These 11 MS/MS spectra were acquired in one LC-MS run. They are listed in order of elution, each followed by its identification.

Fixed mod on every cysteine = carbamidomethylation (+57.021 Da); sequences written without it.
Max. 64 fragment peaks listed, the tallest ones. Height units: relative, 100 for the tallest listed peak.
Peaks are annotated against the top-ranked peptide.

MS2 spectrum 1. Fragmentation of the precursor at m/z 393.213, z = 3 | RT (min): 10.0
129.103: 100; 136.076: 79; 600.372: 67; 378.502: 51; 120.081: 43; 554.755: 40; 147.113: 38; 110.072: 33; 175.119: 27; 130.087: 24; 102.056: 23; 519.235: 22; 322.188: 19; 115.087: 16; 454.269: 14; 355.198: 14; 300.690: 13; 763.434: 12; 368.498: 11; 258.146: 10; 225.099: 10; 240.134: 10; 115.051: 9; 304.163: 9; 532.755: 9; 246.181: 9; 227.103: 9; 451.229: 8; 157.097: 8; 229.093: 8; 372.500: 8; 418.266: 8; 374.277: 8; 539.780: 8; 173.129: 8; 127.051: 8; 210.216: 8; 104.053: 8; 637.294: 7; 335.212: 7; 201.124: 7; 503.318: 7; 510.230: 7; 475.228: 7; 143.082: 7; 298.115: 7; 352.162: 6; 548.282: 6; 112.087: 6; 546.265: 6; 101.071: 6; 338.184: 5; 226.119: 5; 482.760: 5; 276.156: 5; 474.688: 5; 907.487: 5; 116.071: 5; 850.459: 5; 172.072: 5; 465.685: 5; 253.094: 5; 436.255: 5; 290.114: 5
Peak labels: E immonium (102.056); int(GG) (115.051); a2 (129.103); y1-NH3 (130.087); Y immonium (136.076); y1 (147.113); b2 (157.097); int(GGG) (172.072); int(PE) (227.103); int(GGGG) (229.093); int(EK-H2O) (240.134); y2 (246.181); int(EK) (258.146); y5^2+ (300.690); int(PEK) (355.198); y3 (374.277); int(PEKV) (454.269); y9^2+ (482.760); y4 (503.318); y11^2+ (539.780); y5 (600.372); y6 (763.434); y7 (850.459); y8 (907.487)
Assignment: VGGGGSYPEKVK
Match probability: 0.99
Also possible: none
Mods: none
Chemical formula: C52H84N14O17
Backbone bonds with an ion: 11 of 11
From protein: Filamin-A-like (LOC116305872, A0A6P8IWE9)
Location: 2725-2736

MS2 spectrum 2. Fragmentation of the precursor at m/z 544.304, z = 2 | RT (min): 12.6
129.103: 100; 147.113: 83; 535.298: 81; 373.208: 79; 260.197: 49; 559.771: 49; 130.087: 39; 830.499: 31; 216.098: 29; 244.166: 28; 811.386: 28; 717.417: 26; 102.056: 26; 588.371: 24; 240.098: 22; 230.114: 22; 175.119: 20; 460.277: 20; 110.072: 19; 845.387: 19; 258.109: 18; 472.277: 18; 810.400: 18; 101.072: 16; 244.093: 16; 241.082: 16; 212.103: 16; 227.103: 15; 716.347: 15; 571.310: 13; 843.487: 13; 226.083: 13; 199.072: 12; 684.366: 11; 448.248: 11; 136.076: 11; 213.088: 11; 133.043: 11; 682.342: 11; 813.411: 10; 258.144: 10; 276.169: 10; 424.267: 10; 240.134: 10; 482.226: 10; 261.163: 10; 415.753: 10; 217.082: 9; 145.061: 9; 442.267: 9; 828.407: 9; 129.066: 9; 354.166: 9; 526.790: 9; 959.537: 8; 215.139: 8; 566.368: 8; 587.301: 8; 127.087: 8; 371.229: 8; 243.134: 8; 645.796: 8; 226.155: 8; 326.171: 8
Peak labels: a1 (101.072); E immonium (102.056); y1-H2O (129.103); y1-NH3 (130.087); y1 (147.113); int(EI-CO) (215.139); a2 (230.114); b2-H2O (240.098); int(EK-H2O) (240.134); b2-NH3 (241.082); int(EI) (243.134); b2 (258.109); int(EK) (258.144); y2 (260.197); b3-NH3 (354.166); y3-H2O (371.229); y7^2+ (415.753); y4-H2O (442.267); y4 (460.277); b4-H2O (482.226); prec-H2O^2+ (535.298); y5 (588.371); b6-NH3 (682.342); y6 (717.417); b7-H2O (810.400); b7-NH3 (811.386); b7 (828.407); y7 (830.499); y8 (959.537)
Assignment: QEIEKAEIK
Match probability: 0.99
Also possible: none
Mods: none
Chemical formula: C47H82N12O17
Backbone bonds with an ion: 7 of 8
From protein: Tropomyosin-1-like (LOC116307355, A0A6P8J928)
Location: 13-21

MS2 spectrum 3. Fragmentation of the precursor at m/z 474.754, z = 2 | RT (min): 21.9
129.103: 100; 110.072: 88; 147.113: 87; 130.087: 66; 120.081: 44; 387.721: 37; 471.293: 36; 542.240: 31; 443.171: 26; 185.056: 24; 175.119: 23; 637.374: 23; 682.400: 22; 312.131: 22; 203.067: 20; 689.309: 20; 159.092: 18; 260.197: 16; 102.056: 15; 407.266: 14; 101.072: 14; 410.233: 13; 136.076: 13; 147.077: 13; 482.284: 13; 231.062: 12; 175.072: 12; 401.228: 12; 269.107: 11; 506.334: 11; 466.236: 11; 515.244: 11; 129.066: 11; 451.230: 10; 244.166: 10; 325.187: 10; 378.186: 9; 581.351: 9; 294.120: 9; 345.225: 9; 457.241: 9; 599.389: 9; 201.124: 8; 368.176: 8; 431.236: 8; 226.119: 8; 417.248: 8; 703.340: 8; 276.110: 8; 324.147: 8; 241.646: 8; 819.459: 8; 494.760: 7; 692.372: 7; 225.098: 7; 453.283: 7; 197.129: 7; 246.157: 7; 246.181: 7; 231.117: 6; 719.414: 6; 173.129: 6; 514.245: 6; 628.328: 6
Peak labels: H immonium (110.072); F immonium (120.081); y1-H2O (129.103); y1-NH3 (130.087); a2 (147.077); y1 (147.113); b2 (175.072); int(SH) (225.098); int(MV) (231.117); y2 (260.197); int(HM) (269.107); b3-H2O (294.120); b3 (312.131); int(HMV) (368.176); int(MVF) (378.186); y6^2+ (387.721); y3 (407.266); y7^2+ (431.236); b4 (443.171); prec-NH3^2+ (466.236); y4 (506.334); a5 (514.245); int(HMVF) (515.244); b5 (542.240); y5 (637.374); b6 (689.309)
Assignment: SSHMVFLK
Match probability: 0.99
Also possible: none
Mods: none
Chemical formula: C43H69N11O11S
Backbone bonds with an ion: 7 of 7
From protein: Deleted in malignant brain tumors 1 protein-like (LOC116301324, A0A6P8IHA4)
Location: 100-107

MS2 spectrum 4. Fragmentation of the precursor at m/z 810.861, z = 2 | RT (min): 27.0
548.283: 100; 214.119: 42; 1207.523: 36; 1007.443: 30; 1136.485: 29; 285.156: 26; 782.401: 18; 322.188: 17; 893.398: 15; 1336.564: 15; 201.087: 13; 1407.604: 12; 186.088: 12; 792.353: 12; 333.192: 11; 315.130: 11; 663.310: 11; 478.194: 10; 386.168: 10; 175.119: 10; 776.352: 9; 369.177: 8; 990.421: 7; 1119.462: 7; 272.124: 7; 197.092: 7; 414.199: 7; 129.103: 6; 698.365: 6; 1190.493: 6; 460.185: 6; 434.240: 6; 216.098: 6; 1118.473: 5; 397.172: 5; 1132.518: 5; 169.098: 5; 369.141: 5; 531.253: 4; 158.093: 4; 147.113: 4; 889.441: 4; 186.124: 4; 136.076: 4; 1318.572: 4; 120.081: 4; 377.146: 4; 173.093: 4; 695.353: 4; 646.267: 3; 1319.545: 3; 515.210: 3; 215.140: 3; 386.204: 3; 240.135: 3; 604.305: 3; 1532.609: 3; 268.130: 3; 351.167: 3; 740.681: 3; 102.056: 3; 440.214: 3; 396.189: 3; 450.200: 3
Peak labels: E immonium (102.056); y1-NH3 (158.093); y1 (175.119); b2 (216.098); y5 (604.305); y7 (776.352); y8 (889.441); y11 (1132.518); y13 (1318.572)
Assignment: TNSGEGDAIGDSIDNR
Match probability: 0.90
Also possible: none
Mods: none
Chemical formula: C62H101N21O30
Backbone bonds with an ion: 7 of 15
From protein: CLIP-associating protein 1-like isoform X1 (LOC116301810, A0A6P8IK23)
Location: 1170-1185

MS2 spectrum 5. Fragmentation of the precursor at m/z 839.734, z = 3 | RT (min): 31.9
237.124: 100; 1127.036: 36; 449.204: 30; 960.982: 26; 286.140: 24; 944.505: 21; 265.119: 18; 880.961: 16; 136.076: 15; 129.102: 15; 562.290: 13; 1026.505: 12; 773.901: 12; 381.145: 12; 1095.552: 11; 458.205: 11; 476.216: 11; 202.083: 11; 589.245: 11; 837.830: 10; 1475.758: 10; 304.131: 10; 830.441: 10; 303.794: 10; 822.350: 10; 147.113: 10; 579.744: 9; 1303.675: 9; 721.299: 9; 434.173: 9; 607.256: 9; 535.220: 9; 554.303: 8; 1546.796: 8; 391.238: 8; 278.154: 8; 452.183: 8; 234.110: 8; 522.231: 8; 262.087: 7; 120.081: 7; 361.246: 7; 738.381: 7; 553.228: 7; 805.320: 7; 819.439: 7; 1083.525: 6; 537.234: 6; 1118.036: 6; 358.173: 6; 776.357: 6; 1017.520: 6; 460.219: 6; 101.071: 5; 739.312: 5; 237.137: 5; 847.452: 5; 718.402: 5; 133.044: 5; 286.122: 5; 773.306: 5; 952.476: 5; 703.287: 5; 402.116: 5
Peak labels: y1-H2O (129.102); C(cam) immonium (133.044); Y immonium (136.076); y1 (147.113); a2 (237.124); b2 (265.119); b3-H2O (304.131); int(NKD) (358.173); y3 (361.246); int(CTLT) (476.216); y6 (718.402); y13^2+ (738.381); y7 (847.452); y8 (944.505); y20-H2O^2+ (1118.036); y20^2+ (1127.036); y11 (1303.675); y13 (1475.758)
Assignment: TYGNMCTLTTAACKPENKDTLK
Match probability: 0.90
Also possible: none
Mods: only the fixed ones
Chemical formula: C104H173N29O37S3
Backbone bonds with an ion: 8 of 21
From protein: Neurogenic locus notch homolog protein 1-like isoform X1 (LOC116305499, A0A6P8IW82)
Location: 1906-1927

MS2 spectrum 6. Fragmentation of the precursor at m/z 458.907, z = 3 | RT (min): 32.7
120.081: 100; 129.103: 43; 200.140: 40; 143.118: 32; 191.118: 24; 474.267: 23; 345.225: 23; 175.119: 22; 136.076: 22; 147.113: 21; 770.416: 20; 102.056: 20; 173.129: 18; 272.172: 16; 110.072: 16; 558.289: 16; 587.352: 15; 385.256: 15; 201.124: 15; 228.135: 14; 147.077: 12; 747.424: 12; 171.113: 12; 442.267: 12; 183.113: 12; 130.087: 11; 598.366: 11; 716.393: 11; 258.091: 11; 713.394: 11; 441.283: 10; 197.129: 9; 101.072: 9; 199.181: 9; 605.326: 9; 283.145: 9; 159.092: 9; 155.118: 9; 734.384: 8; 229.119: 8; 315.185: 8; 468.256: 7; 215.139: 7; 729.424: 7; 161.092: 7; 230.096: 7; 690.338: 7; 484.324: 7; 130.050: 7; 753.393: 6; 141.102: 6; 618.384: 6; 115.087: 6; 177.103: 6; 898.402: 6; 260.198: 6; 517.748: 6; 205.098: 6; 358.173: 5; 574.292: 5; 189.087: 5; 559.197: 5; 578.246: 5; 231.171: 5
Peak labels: Q immonium (101.072); y1-H2O (129.103); y1-NH3 (130.087); y1 (147.113); W immonium (159.092); a2 (200.140); b2 (228.135); y9^2+ (517.748); y10^2+ (574.292); y6 (734.384)
Assignment: NILDGQSAWKDK
Match probability: 0.90
Also possible: none
Mods: none
Chemical formula: C60H95N17O20
Backbone bonds with an ion: 4 of 11
From protein: Major antigen-like (LOC116302485, A0A6P8ILG1)
Location: 2095-2106

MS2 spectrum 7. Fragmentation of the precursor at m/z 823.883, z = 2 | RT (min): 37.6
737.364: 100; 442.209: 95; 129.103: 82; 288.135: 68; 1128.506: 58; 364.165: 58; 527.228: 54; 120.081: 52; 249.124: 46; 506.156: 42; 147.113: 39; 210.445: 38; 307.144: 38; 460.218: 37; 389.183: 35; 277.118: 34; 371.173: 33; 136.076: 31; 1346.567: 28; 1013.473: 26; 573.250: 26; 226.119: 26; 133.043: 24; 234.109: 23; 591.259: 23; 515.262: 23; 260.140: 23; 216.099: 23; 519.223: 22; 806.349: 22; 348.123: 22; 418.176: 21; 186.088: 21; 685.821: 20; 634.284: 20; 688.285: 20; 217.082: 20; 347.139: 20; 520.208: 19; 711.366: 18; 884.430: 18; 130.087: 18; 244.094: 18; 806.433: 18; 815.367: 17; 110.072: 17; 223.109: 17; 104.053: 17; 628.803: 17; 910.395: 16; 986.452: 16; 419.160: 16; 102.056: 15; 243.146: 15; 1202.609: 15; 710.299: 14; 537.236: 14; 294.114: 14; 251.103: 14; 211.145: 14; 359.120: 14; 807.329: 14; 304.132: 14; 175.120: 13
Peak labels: E immonium (102.056); F immonium (120.081); y1-H2O (129.103); y1-NH3 (130.087); C(cam) immonium (133.043); Y immonium (136.076); y1 (147.113); a2 (249.124); b2 (277.118); y2 (307.144); y3-NH3 (347.139); y3 (364.165); y4 (527.228); int(PLYGC) (591.259); y10^2+ (628.803); b5 (634.284); y11^2+ (685.821); y6 (737.364); prec-NH3^2+ (815.367); y7 (884.430); b7 (910.395); y8 (1013.473); y9 (1128.506)
Assignment: FENKDEFPLYGCK
Match probability: 0.99
Also possible: none
Mods: only the fixed ones
Chemical formula: C75H107N17O23S
Backbone bonds with an ion: 10 of 12
From protein: mRNA (guanine-N(7))-methyltransferase (LOC116289651, A0A6P8HIP5)
Location: 278-290

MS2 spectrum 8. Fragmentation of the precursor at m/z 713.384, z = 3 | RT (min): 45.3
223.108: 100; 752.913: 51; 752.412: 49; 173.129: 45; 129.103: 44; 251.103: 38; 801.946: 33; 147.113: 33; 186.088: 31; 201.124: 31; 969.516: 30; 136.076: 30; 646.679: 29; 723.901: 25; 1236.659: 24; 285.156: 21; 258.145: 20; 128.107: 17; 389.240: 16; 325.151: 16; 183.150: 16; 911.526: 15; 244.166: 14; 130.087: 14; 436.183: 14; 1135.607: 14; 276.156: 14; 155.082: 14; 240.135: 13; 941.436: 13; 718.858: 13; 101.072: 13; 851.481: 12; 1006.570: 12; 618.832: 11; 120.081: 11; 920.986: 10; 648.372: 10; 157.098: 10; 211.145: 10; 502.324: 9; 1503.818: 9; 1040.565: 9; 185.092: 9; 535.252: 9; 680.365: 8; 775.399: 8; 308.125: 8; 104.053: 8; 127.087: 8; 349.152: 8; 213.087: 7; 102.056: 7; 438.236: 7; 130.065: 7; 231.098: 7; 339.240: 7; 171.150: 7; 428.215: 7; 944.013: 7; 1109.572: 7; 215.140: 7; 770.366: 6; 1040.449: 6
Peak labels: E immonium (102.056); F immonium (120.081); y1-H2O (129.103); y1-NH3 (130.087); Y immonium (136.076); y1 (147.113); a2 (173.129); b2 (201.124); y2-H2O (258.145); y2 (276.156); y3 (389.240); int(PSKD) (428.215); y4 (502.324); y16^3+ (646.679); y17^3+ (680.365); y7 (911.526); y15^2+ (920.986); y16^2+ (969.516); y8 (1040.565)
Assignment: VTPSKDINDKEFYVIIEK
Match probability: 0.90
Also possible: none
Mods: none
Chemical formula: C98H156N22O31
Backbone bonds with an ion: 9 of 17
From protein: ZP domain-containing protein-like isoform X1 (LOC116301747, A0A6P8IIX6)
Location: 505-522
Likely interfering peptide: SYGQVVGPITETTRPLYQK, 3+, precursor 713.05. Ions: b2 (251.103); b3 (308.125); b4 (436.183); y3 (438.236); b5 (535.252); y5 (648.372); y8 (1006.570); y9 (1135.607); y10 (1236.659); y13 (1503.818)

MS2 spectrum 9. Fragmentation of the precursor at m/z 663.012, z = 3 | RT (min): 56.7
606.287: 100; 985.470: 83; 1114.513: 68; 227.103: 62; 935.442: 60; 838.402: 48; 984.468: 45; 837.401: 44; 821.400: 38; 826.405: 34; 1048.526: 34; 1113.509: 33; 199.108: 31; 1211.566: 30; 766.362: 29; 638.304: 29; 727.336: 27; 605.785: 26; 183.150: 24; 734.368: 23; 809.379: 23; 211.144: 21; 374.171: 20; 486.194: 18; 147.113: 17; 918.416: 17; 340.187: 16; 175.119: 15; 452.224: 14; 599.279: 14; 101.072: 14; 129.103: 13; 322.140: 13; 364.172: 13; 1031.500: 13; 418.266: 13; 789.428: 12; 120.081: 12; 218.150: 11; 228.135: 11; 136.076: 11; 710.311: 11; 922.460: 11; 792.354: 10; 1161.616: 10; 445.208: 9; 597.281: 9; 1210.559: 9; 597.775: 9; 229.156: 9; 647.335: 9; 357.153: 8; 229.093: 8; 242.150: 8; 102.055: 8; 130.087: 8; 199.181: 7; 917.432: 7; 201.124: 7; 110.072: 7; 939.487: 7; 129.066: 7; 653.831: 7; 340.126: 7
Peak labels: Q immonium (101.072); E immonium (102.055); y1-H2O (129.103); y1-NH3 (130.087); y1 (147.113); y2-NH3 (201.124); y2 (218.150); b2 (229.093); b3-NH3 (340.126); b3 (357.153); y4 (418.266); b4 (486.194); b5 (599.279); y6 (647.335); b6-NH3 (710.311); b6 (727.336); y7 (734.368); b7-NH3 (809.379); y8 (821.400); b7 (826.405); y9-H2O (917.432); y9-NH3 (918.416); b8-NH3 (922.460); y9 (935.442); b8 (939.487); y10-NH3 (1031.500); y10 (1048.526); y11 (1161.616)
Assignment: NNQELQVLLNSSNDSIAK
Match probability: 0.99
Also possible: none
Mods: none
Chemical formula: C82H139N25O32
Backbone bonds with an ion: 14 of 17
From protein: GRIP and coiled-coil domain-containing protein 2-like (LOC116301995, A0A6P8IJG5)
Location: 1549-1566

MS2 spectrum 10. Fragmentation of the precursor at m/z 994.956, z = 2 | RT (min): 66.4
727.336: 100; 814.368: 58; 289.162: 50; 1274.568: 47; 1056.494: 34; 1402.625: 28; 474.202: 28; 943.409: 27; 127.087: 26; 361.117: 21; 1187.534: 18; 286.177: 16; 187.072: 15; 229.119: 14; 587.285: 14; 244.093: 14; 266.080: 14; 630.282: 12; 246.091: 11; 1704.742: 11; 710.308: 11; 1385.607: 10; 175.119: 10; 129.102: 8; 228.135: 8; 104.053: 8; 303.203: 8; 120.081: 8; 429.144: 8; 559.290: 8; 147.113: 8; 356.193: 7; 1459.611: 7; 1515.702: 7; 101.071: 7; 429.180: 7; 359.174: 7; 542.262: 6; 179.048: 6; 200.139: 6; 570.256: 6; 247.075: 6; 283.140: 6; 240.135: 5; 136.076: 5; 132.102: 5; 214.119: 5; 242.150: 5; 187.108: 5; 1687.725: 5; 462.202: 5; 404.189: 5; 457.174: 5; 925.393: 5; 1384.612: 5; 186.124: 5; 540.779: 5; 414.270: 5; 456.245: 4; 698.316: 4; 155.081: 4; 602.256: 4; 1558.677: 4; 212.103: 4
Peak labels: Q immonium (101.071); M immonium (104.053); y1 (175.119); int(NL-CO) (200.139); int(NL) (228.135); b2 (229.119); int(LQ) (242.150); int(MN) (246.091); int(DM) (247.075); y2 (289.162); int(NLQ) (356.193); int(MNL) (359.174); int(DMN) (361.117); y3 (404.189); b4-NH3 (457.174); b4 (474.202); a5 (559.290); b5-NH3 (570.256); b5 (587.285); y5 (630.282); b6-NH3 (698.316); y6-NH3 (710.308); y6 (727.336); y7 (814.368); y8-H2O (925.393); y8 (943.409); y9 (1056.494); y10 (1187.534); y11 (1274.568); y12-H2O (1384.612); y12-NH3 (1385.607); y12 (1402.625); y13 (1515.702)
Assignment: IDMNLQSMLESPPEDNR
Match probability: 0.99
Also possible: none
Mods: none
Chemical formula: C81H133N23O31S2
Backbone bonds with an ion: 13 of 16
From protein: Vinculin (LOC116293823, A0A6P8HPZ5)
Location: 786-802

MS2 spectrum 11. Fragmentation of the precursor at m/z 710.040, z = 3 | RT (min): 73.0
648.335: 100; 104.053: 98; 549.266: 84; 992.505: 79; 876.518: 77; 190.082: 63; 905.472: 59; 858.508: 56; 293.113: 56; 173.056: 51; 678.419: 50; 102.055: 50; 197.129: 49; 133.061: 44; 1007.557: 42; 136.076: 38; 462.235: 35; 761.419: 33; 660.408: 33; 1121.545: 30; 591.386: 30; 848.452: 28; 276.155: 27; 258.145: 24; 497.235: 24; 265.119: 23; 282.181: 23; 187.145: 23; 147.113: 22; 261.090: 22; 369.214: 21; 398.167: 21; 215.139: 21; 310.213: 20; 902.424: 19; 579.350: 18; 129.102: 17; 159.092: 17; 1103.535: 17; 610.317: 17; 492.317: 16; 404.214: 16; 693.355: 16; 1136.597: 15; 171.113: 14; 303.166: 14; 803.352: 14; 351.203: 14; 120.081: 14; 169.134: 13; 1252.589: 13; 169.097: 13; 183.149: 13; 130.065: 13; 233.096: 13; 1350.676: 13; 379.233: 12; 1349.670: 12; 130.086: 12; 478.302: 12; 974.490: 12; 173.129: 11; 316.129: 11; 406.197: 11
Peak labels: E immonium (102.055); M immonium (104.053); y1-H2O (129.102); y1-NH3 (130.086); y1 (147.113); W immonium (159.092); int(PA) (169.097); a2 (169.134); b2 (197.129); int(TM) (233.096); y2-H2O (258.145); int(ME) (261.090); y2 (276.155); int(LPA) (282.181); b3 (310.213); int(WE) (316.129); int(PALS) (369.214); int(PLPA) (379.233); y3 (462.235); b5 (478.302); int(PLPAL) (492.317); y4 (549.266); int(PLPALS) (579.350); b6 (591.386); y5 (648.335); b7-H2O (660.408); b7 (678.419); y6 (761.419); y7 (848.452); b9-H2O (858.508); b9 (876.518); y8 (905.472); y9-H2O (974.490); y9 (992.505); b10 (1007.557); y10-H2O (1103.535); y10 (1121.545); b11 (1136.597); y11 (1252.589); b14-H2O (1349.670); b14-H2O 13C (1350.676)
Assignment: VPLPALSPTMESGSIVSWEK
Match probability: 0.98
Also possible: none
Mods: none
Chemical formula: C96H154N22O30S
Backbone bonds with an ion: 16 of 19
From protein: Acetyltransferase component of pyruvate dehydrogenase complex (LOC116297632, A0A6P8I1U6)
Location: 72-91

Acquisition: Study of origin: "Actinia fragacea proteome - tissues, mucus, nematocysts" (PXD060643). Material from Actinia fragacea was analysed. Experimental condition: extract: SDT buffer protein extract, trypsin digest. The protein sample was treated with trypsin for digestion. Instrument = Q Exactive HF; fragmentation = HCD.